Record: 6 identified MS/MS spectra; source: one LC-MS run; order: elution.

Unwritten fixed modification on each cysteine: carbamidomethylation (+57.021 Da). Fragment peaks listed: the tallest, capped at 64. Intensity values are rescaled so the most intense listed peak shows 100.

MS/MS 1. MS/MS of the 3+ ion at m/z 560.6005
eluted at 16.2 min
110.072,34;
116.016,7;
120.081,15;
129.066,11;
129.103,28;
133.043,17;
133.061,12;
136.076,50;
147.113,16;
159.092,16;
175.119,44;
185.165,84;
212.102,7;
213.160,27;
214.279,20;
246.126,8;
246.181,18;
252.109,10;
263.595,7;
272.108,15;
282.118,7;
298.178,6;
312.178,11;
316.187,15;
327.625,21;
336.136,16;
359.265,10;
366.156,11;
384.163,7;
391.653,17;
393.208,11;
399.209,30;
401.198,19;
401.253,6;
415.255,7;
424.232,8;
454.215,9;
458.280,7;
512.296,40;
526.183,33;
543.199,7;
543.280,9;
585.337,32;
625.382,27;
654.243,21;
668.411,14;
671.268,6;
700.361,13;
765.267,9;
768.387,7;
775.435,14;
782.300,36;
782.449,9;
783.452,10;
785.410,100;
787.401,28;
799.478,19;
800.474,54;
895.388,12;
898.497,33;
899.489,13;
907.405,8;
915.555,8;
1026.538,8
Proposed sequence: HNGGCQQICLLSHR [0.99]
Calculated monoisotopic mass: 1678.7780 Da
Intensity explained: 43%
Backbone bonds with an ion: 11 of 13
Source protein: Low-density lipoprotein receptor-related protein 2 (lrp2b, A0A8M9Q8X3)
Observed mass: 1678.780 Da
Labelled peaks:
110.072  imm. H
133.043  imm. C(cam)
175.119  y1
252.109  b2
263.595  b5^2+
312.178  y2
327.625  b6^2+
366.156  b4
391.653  b7^2+
393.208  y6^2+
399.209  y3
512.296  y4
526.183  b5
625.382  y5
654.243  b6
765.267  b7-NH3
768.387  y6-NH3
782.300  b7
785.410  y6
895.388  b8
898.497  y7

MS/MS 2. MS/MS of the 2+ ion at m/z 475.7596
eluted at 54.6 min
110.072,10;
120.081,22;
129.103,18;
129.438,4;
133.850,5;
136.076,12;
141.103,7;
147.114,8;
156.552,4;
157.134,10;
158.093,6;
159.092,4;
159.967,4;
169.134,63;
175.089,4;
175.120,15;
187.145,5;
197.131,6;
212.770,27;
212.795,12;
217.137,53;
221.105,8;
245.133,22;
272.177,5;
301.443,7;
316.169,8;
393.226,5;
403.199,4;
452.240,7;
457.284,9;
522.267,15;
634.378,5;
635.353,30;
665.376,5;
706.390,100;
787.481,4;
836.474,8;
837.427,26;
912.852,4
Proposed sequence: LMALEFAR [0.99]
Calculated monoisotopic mass: 949.5055 Da
Intensity explained: 53%
Backbone bonds with an ion: 6 of 7
Source protein: Epidermal retinol dehydrogenase 2 (sdr16c5b, Q7SZ49)
Observed mass: 949.505 Da
Labelled peaks:
120.081  imm. F
158.093  y1-NH3
175.120  y1
217.137  a2
245.133  b2
316.169  b3
393.226  y3
522.267  y4
635.353  y5
706.390  y6
837.427  y7

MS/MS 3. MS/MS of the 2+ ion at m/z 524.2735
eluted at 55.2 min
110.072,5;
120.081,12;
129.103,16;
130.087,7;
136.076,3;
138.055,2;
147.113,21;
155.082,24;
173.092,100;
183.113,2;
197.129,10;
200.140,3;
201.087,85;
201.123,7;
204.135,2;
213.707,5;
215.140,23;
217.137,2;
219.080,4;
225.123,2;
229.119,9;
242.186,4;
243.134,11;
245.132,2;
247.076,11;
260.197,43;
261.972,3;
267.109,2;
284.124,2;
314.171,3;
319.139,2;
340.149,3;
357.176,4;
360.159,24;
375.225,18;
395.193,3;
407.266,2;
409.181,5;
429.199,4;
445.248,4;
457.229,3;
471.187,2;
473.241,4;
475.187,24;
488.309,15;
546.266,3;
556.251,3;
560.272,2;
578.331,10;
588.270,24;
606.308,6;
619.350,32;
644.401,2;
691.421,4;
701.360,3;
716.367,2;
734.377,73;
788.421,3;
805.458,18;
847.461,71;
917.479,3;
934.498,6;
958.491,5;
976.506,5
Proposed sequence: AEIDMLDIK [0.99]
Calculated monoisotopic mass: 1046.5318 Da
Intensity explained: 77%
Backbone bonds with an ion: 8 of 8
Source protein: Annexin A4 isoform X1 (anxa4, A0AC58GJ28)
Observed mass: 1046.532 Da
Labelled peaks:
129.103  y1-H2O
130.087  y1-NH3
147.113  y1
173.092  a2
201.087  b2
201.123  internal-ID-CO
215.140  internal-EI-CO
217.137  internal-ML-CO
219.080  internal-DM-CO
225.123  internal-EI-H2O
229.119  internal-ID
242.186  y2-H2O
243.134  internal-EI
245.132  internal-ML
247.076  internal-DM
260.197  y2
314.171  b3
360.159  internal-IDM
375.225  y3
429.199  b4
473.241  internal-IDML
475.187  internal-DMLD
488.309  y4
619.350  y5
716.367  y6-H2O
734.377  y6
847.461  y7
958.491  y8-H2O
976.506  y8

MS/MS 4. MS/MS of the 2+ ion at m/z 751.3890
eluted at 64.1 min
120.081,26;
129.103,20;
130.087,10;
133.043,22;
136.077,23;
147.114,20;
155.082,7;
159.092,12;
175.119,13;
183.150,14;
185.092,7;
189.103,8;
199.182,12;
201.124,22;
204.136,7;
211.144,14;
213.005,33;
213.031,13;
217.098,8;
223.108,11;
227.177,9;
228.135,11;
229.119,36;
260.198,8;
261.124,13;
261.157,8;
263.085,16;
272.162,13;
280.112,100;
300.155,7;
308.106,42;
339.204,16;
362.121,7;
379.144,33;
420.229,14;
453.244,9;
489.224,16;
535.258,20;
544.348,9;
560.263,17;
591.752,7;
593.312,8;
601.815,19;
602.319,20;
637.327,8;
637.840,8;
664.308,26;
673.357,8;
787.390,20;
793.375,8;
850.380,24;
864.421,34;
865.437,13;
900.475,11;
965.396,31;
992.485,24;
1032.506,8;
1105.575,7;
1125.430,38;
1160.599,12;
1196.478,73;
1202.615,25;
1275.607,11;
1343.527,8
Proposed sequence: VEAPLQSIMEQTR [0.99]
Calculated monoisotopic mass: 1500.7606 Da
Intensity explained: 23%
Backbone bonds with an ion: 7 of 12
Source protein: Heat shock 70 kDa protein 4a (hspa4a, Q7ZU46)
Observed mass: 1500.763 Da
Labelled peaks:
175.119  y1
201.124  a2
229.119  b2
272.162  a3
300.155  b3
339.204  internal-PLQ
601.815  y10^2+
602.319  y10^2+ isotope
637.327  y11^2+
664.308  y5
864.421  y7
992.485  y8
1105.575  y9
1202.615  y10

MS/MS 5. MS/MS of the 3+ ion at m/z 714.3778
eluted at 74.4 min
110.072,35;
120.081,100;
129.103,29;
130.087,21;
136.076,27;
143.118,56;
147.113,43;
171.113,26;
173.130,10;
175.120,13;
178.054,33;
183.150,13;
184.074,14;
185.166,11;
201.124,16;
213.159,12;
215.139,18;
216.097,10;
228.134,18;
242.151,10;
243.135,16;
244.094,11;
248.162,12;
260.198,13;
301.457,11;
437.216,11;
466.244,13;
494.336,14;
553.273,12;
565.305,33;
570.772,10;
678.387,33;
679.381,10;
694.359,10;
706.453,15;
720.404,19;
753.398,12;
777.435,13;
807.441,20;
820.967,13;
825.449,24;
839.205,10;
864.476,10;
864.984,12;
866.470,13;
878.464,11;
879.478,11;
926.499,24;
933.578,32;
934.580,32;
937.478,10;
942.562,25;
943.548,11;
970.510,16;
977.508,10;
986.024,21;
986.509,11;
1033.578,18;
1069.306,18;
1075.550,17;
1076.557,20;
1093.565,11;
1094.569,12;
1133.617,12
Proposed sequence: IPALVYVSDEQTFLAFAEK [0.90]
Calculated monoisotopic mass: 2140.1092 Da
Intensity explained: 32%
Backbone bonds with an ion: 6 of 18
Source protein: Sialidase 3 (Membrane sialidase), tandem duplicate 3 isoform X1 (neu3.3, A0AC58I963)
Observed mass: 2140.112 Da
Labelled peaks:
120.081  imm. F
129.103  y1-H2O
130.087  y1-NH3
136.076  imm. Y
147.113  y1
183.150  a2
494.336  b5
565.305  y5
678.387  y6
807.441  y7-H2O
825.449  y7
926.499  y8

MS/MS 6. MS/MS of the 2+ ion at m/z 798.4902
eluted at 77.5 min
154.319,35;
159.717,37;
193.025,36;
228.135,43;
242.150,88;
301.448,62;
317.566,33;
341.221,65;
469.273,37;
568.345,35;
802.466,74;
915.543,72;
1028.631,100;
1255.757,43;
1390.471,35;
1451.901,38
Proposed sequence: AGIVQVLLETVAIAAK [0.90]
Calculated monoisotopic mass: 1594.9658 Da
Intensity explained: 67%
Backbone bonds with an ion: 6 of 15
Source protein: Protein EFR3 homolog A isoform X1 (efr3a, A0AC58GJ42)
Observed mass: 1594.966 Da
Labelled peaks:
228.135  internal-VQ
242.150  b3
341.221  b4
469.273  b5
568.345  b6
802.466  y8
915.543  y9
1028.631  y10
1255.757  y12

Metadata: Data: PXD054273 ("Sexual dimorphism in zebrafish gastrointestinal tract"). Origin (species): Danio rerio. Experimental condition: material: gastrointestinal tract. Digestion of the proteins employed trypsin. Note that the data were acquired on Q Exactive HF with HCD fragmentation.